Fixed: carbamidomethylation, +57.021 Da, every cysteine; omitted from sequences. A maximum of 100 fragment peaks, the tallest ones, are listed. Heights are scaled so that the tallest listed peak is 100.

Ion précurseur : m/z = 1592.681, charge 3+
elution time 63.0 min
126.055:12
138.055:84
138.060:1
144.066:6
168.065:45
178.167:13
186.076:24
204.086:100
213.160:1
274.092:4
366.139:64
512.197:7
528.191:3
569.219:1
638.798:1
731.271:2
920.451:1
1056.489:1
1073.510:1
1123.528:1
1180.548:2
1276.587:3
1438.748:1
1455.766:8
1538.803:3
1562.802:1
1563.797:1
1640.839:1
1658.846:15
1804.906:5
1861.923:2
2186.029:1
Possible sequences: not identified
Measured neutral mass: 4775.021 Da

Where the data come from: The sample: organism: Mus musculus; material: brain; treatment: untreated; extract: C18 desalting, MAX then HILIC glycopeptide enrichment. The proteins had been digested by trypsin. The peptide ions were fragmented by HCD; the mass spectrometer was Orbitrap Fusion Lumos.